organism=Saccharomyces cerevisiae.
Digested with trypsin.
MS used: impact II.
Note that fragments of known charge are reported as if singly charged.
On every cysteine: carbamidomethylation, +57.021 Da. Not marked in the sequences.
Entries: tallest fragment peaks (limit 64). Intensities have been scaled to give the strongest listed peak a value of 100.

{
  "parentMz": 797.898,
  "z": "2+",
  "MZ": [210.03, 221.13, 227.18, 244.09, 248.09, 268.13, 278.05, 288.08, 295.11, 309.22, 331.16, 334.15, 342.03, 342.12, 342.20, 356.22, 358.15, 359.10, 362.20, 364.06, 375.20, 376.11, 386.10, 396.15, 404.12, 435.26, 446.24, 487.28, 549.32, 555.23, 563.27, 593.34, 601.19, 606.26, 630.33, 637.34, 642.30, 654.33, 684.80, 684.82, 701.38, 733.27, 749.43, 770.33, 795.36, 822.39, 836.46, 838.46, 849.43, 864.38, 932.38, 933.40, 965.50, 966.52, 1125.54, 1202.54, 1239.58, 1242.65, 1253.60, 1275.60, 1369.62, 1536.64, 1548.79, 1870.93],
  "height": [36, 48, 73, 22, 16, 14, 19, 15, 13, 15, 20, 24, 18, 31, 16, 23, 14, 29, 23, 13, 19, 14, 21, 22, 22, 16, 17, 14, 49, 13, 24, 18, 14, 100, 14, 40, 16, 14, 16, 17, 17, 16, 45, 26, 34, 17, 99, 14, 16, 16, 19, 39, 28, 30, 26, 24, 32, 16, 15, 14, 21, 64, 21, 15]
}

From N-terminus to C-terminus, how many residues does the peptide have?
13 residues in total.

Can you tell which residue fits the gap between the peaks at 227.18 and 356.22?
Spacing 129.04 -> glutamate (E), residue mass 129.04.

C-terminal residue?
Arginine (R).

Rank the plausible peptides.
- LIENCESLSNFIR | 99%

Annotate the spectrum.
b2 at 227.18 | b3 at 356.22 | y4 at 549.32 | y9++ at 563.27 | y6 at 749.43 | y7 at 836.46 | y8 at 965.50 | y9 at 1125.54 | y10 at 1239.58

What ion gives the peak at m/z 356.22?
Ion: b3. m/z: 356.22. Corresponds to the first 3 residues (LIE), charge 1+.